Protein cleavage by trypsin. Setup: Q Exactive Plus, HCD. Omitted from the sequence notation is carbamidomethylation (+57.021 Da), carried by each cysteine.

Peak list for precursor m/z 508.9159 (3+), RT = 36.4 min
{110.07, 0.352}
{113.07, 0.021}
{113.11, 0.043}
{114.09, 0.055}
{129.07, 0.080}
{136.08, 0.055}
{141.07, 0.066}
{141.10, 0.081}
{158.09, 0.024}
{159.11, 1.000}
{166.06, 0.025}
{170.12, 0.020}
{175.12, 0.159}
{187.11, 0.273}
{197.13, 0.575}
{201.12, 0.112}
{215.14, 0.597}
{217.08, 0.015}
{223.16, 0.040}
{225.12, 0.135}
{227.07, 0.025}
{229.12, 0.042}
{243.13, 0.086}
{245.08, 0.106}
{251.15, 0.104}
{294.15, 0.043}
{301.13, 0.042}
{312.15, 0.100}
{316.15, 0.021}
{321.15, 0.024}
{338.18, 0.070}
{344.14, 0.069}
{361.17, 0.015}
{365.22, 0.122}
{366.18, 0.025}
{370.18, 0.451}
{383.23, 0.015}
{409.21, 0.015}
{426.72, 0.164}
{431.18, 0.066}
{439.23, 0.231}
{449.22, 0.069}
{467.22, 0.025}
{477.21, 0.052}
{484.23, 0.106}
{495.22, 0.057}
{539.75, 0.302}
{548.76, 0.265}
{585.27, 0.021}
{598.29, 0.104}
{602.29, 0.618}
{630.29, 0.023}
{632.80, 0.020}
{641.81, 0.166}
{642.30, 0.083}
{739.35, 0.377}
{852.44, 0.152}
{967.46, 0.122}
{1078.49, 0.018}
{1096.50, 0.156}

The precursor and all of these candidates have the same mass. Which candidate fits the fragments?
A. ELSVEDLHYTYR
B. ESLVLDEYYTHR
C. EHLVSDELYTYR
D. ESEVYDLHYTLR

Answer: A (ELSVEDLHYTYR).

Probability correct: 0.99
Annotated peaks:
ion	m/z
y1	175.12
y2	338.18
y3	439.23
y4	602.29
y5	739.35
y5(2+)	370.18
y6	852.44
y6(2+)	426.72
y7	967.46
y7(2+)	484.23
y8	1096.50
y8(2+)	548.76
y9(2+)	598.29
y10(2+)	641.81
b2	243.13
y1-NH3	158.09
y2-NH3	321.15
y5-H2O(2+)	361.17
y8-H2O	1078.49
y8-H2O(2+)	539.75
y10-H2O(2+)	632.80
b2-H2O	225.12
b3-H2O	312.15
a2	215.14
SV-CO internal	159.11
SV internal	187.11
LS internal	201.12
ED-CO internal	217.08
LH-CO internal	223.16
ED-H2O internal	227.07
VE internal	229.12
ED internal	245.08
LH internal	251.15
HY internal	301.13
SVE internal	316.15
VED internal	344.14
DLH internal	366.18
SVED internal	431.18
EDLH internal	495.22
immonium H	110.07
immonium Y	136.08